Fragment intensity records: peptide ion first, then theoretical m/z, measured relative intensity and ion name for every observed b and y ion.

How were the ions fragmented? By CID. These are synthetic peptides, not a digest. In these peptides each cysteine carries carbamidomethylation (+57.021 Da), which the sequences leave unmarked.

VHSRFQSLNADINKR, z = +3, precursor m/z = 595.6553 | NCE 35
175.119 / 27 y1
209.132 / 26 y3^2
237.135 / 217 b2
240.638 / 3 b4^2
265.674 / 49 y4^2
303.214 / 28 y2
323.188 / 43 y5^2
324.167 / 11 b3
358.706 / 68 y6^2
378.201 / 70 b6^2
415.728 / 130 y7^2
417.257 / 97 y3
421.717 / 177 b7^2
472.270 / 44 y8^2
478.259 / 200 b8^2
480.268 / 21 b4
515.786 / 64 y9^2
530.341 / 260 y4
535.281 / 214 b9^2
570.799 / 148 b10^2
579.815 / 36 y10^2
627.336 / 30 b5
628.313 / 131 b11^2
645.368 / 288 y5
653.349 / 16 y11^2
684.855 / 29 b12^2
716.405 / 280 y6
731.400 / 52 y12^2
741.876 / 35 b13^2
755.395 / 71 b6
774.916 / 999 y13^2
805.924 / 36 b14^2
830.448 / 473 y7
842.427 / 51 b7
843.445 / 104 y14^2
943.532 / 38 y8
955.511 / 91 b8
1030.564 / 46 y9
1069.554 / 25 b9
1140.591 / 16 b10
1158.623 / 4 y10
1255.618 / 18 b11
1305.691 / 3 y11
1368.702 / 7 b12
1482.745 / 1 b13

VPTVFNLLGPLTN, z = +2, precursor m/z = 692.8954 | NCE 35
234.108 / 79 y2
298.176 / 9 b3
347.193 / 9 y3
397.245 / 27 b4
444.245 / 223 y4
501.267 / 800 y5
544.313 / 73 b5
614.351 / 259 y6
658.356 / 82 b6
727.435 / 72 y7
771.440 / 267 b7
841.478 / 78 y8
884.524 / 999 b8
941.545 / 362 b9
988.546 / 41 y9
1038.598 / 10 b10
1087.615 / 9 y10
1151.682 / 297 b11
1252.730 / 96 b12

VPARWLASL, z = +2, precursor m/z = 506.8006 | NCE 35
197.128 / 26 b2
212.637 / 1 b4^2
219.134 / 260 y2
268.166 / 7 b3
290.171 / 82 y3
305.677 / 1 b5^2
362.219 / 21 b6^2
397.737 / 99 b7^2
403.255 / 15 y4
408.740 / 2 y7^2
424.267 / 44 b4
441.253 / 207 b8^2
457.266 / 999 y8^2
589.334 / 20 y5
610.346 / 41 b5
723.430 / 353 b6
745.436 / 38 y6
794.467 / 509 b7
816.473 / 129 y7
881.499 / 97 b8
913.525 / 84 y8

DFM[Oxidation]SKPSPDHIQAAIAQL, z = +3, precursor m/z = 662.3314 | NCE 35
260.160 / 35 y2
263.103 / 9 b2
313.136 / 16 b5^2
331.198 / 32 y3
405.179 / 21 b7^2
410.138 / 17 b3
444.282 / 17 y4
453.705 / 23 b8^2
482.782 / 27 y9^2
497.170 / 69 b4
511.218 / 27 b9^2
515.319 / 44 y5
540.296 / 90 y10^2
586.356 / 51 y6
588.822 / 110 y11^2
625.265 / 207 b5
632.338 / 58 y12^2
636.290 / 104 b11^2
680.865 / 15 y13^2
700.319 / 46 b12^2
714.414 / 32 y7
722.318 / 21 b6
771.356 / 278 b14^2
788.428 / 38 y15^2
809.350 / 24 b7
827.898 / 855 b15^2
861.946 / 86 y16^2
863.417 / 476 b16^2
906.403 / 10 b8
927.446 / 999 b17^2
935.480 / 13 y17^2
964.557 / 16 y9
1021.430 / 8 b9
1079.584 / 27 y10
1158.488 / 2 b10
1176.637 / 8 y11
1263.669 / 1 y12
1271.573 / 2 b11
1399.631 / 1 b12
1541.705 / 1 b14